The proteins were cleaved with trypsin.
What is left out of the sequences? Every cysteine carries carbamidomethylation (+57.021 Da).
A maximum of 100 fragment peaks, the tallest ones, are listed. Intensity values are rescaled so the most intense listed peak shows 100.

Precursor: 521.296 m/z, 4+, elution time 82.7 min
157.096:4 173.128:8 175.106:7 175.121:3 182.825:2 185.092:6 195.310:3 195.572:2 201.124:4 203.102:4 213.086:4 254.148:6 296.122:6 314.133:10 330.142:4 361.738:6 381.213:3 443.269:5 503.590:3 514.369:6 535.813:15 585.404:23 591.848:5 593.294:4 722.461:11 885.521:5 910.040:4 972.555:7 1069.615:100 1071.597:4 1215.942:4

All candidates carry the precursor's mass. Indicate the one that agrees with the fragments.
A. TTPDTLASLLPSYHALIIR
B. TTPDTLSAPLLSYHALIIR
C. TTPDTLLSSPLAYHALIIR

A.

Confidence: 99%
Peak labels: 173.128 is int SL-28, 175.106 is a2, 175.121 is y1, 185.092 is b2-18, 201.124 is int SL, 203.102 is b2, 213.086 is int PD, 296.122 is int TPD-18, 314.133 is int TPD, 361.738 is y6^2, 443.269 is y7^2, 514.369 is y4, 585.404 is y5, 591.848 is y10^2, 722.461 is y6, 885.521 is y7, 972.555 is y8, 1069.615 is y9